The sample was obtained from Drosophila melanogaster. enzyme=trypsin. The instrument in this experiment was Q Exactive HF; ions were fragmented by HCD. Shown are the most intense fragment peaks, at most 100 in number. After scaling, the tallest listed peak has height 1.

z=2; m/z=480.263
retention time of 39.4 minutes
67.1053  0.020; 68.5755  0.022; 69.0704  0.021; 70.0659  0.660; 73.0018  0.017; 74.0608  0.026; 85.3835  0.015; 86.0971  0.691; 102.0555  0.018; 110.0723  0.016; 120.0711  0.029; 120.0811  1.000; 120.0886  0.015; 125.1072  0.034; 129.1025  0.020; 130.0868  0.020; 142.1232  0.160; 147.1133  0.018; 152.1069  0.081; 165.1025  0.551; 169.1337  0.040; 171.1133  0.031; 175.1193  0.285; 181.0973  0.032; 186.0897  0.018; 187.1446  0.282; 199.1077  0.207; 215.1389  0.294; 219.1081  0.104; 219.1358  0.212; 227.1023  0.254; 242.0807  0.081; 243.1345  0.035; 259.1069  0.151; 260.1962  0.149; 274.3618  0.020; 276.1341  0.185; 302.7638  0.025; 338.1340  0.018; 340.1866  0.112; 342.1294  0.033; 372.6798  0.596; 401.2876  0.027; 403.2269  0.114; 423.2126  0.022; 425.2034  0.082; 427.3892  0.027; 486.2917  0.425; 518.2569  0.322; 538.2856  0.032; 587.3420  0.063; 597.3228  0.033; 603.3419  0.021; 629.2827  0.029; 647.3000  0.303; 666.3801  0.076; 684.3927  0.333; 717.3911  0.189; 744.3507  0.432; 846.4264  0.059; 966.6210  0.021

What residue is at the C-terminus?
Lysine, K.

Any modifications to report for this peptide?
No.

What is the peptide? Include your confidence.
FQPTPEIK, probability 0.98

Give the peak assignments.
y1 147.1133
y2 260.1962
y4 486.2917
y5 587.3420
y6 684.3927
b2 276.1341
y1-H2O 129.1025
y1-NH3 130.0868
y6-H2O 666.3801
b2-NH3 259.1069
internal-PT-CO 171.1133
internal-PT-H2O 181.0973
internal-PT 199.1077
internal-PE 227.1023
internal-EI 243.1345
internal-PEI 340.1866
internal-PTPE 425.2034
internal-PTPEI 538.2856
imm P 70.0659
imm T 74.0608
imm L/I 86.0971
imm E 102.0555
imm F 120.0811
Looks chimeric with: LTPEDIDR (2+, m/z 479.75): y1 175.1193, b2 215.1389, y3 403.2269, y4 518.2569, y5 647.3000, y6 744.3507